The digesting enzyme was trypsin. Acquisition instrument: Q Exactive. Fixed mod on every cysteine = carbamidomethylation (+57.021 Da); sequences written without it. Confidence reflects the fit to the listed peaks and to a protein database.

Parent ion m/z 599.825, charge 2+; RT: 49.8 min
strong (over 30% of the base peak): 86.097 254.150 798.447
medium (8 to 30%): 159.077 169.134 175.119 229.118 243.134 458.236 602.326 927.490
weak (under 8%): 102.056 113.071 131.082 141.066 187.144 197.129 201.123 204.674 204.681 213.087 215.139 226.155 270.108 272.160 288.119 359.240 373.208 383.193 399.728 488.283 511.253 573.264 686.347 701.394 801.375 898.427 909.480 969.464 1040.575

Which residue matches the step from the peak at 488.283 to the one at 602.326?
Observed 114.043, residue mass 114.043, matched to asparagine (N).

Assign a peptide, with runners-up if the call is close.
GTIEPVNEAIR [firm]

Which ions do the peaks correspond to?
* 86.097 = imm L/I
* 798.447 = y7
* 254.150 = b3-H2O
* 927.490 = y8
* 602.326 = y5
* 243.134 = int(IE)
* 175.119 = y1
* 159.077 = b2
* 169.134 = int(PV-CO)
* 215.139 = int(TI)
* 359.240 = y3
* 701.394 = y6
* 272.160 = b3
* 909.480 = y8-H2O
* 197.129 = int(PV)
* 131.082 = a2
* 187.144 = int(TI-CO)
* 1040.575 = y9
* 141.066 = b2-H2O
* 488.283 = y4
* 511.253 = int(PVNEA)
* 383.193 = b4-H2O
* 399.728 = y7++
* 102.056 = imm E

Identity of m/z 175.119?
m/z 175.119 is assigned as y1, that is, the last residue (R), charge 1+.